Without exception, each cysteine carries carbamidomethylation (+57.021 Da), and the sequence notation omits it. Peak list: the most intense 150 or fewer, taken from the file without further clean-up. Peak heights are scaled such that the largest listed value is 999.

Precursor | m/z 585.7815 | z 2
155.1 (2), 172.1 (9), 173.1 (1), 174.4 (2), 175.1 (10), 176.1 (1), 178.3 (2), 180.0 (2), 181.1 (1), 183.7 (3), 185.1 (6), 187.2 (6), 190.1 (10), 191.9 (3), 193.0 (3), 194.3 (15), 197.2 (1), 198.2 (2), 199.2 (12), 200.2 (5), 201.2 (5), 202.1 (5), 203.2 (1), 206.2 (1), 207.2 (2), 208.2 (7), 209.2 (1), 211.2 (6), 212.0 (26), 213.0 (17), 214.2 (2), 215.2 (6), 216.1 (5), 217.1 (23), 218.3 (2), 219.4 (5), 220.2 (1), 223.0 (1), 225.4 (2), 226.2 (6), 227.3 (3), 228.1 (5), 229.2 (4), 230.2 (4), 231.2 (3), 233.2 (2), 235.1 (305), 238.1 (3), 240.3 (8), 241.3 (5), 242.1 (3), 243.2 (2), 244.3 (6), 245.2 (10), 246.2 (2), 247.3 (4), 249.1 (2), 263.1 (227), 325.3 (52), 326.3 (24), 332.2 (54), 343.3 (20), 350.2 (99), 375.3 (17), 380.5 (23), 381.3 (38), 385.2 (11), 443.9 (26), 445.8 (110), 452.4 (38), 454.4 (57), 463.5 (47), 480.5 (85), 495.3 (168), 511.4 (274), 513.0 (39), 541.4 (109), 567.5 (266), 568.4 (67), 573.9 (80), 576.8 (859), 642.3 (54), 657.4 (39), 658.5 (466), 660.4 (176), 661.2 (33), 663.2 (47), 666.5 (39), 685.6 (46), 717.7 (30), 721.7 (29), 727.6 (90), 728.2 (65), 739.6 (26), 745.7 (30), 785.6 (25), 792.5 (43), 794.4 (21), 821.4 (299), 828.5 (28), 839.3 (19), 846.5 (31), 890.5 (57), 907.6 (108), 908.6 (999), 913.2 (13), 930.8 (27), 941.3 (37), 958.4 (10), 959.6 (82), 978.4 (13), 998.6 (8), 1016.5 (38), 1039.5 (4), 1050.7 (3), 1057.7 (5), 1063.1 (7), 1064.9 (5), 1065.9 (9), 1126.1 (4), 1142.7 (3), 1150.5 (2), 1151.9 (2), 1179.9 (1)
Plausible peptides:
- DFSYFGELGK[Label:13C(6)15N(2)], probability 0.99
Monoisotopic mass: 1169.5484 Da; Share of listed intensity explained: 69%; Bonds covered: 8 of 9
Peak annotations:
- 325.3: y3
- 454.4: y4
- 511.4: y5
- 658.5: y6
- 821.4: y7
- 908.6: y8
- 263.1: b2
- 350.2: b3
- 660.4: b5
- 846.5: b7
- 959.6: b8
- 1016.5: b9
- 890.5: y8-H2O
- 445.8: y8-H2O²⁺
- 332.2: b3-H2O
- 495.3: b4-H2O
- 642.3: b5-H2O
- 828.5: b7-H2O
- 235.1: a2
- 576.8: precursor-H2O²⁺

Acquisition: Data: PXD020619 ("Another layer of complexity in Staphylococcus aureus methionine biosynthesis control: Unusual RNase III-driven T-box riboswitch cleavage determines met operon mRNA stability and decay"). Derived from Staphylococcus aureus subsp. aureus str. Newman. Experimental condition: strain: Newman; material: cells; medium: chemically defined medium without methionine; treatment: methionine addition after methionine deprivation; dose: 10 mM methionine. The proteins were cleaved with trypsin. Fragments were measured at unit resolution, so match them within 0.5 m/z.